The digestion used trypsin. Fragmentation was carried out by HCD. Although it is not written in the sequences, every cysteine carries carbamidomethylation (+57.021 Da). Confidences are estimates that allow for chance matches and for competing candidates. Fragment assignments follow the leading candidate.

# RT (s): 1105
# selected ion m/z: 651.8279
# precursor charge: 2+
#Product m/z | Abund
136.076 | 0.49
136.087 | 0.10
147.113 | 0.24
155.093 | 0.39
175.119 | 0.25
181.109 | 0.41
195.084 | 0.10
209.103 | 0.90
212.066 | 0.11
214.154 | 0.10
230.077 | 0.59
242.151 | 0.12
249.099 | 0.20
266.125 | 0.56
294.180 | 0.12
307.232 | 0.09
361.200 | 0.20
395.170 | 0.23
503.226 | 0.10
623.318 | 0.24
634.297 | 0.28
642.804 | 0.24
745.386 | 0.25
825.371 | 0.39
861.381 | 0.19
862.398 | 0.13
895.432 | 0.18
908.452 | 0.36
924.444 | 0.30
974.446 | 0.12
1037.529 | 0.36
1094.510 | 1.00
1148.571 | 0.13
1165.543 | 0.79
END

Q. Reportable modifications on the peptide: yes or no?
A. Nope.

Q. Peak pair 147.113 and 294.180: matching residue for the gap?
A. Peak-to-peak difference 147.067; matches phenylalanine (F), residue mass 147.068.

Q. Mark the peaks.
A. 266.125 (b2) | 825.371 (y7) | 1037.529 (y9) | 924.444 (y8) | 147.113 (y1) | 623.318 (y5) | 361.200 (b3-H2O) | 249.099 (b2-NH3) | 895.432 (b8) | 1148.571 (y10-NH3) | 294.180 (y2)

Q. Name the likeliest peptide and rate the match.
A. HQLVSDTNNFK (99%)

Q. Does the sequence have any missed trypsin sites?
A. None were missed.